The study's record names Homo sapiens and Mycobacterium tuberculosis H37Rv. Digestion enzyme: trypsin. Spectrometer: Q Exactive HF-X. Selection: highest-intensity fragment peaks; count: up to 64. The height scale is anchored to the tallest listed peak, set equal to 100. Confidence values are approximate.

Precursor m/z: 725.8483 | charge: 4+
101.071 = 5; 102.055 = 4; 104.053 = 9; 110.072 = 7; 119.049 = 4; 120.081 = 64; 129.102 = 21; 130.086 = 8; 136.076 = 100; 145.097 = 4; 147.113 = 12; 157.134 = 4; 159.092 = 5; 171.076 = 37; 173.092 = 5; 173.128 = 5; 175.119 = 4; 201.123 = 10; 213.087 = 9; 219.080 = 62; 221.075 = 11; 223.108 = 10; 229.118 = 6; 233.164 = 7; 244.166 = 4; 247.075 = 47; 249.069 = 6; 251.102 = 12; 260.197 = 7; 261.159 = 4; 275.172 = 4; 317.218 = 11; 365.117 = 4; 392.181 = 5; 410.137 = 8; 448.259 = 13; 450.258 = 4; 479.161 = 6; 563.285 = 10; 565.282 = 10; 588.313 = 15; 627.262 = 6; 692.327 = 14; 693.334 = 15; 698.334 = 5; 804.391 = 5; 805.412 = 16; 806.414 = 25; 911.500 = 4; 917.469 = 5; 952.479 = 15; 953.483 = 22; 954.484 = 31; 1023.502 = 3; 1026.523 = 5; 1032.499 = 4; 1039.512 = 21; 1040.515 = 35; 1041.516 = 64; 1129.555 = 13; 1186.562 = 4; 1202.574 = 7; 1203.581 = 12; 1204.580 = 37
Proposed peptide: EVYMPSSIFQDDFVIPDISEPGTWK
Conf.: 90%
PTMs: none | Molecular formula: C134H194N28O42S | Mass error: +0.5 ppm | Intensity explained: 32% | Cleavages seen: 8 of 24 | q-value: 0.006
Assignments:
101.07,imm. Q
102.06,a1
104.05,imm. M
120.08,imm. F
129.10,y1-H2O
130.09,y1-NH3
136.08,imm. Y
147.11,y1
159.09,imm. W
201.12,a2
229.12,b2
392.18,b3
565.28,y10^2
588.31,y5
804.39,y7
917.47,y8
1032.50,y9
1129.56,y10
Apparently also in the isolation window: DMYSFLEDMGLK/2 at m/z 724.83, with b2 247.08, y2 260.20, y3 317.22, b3 410.14, y4 448.26, y5 563.29, y6 692.33, y7 805.41, y8 952.48, y9 1039.51, y10 1202.57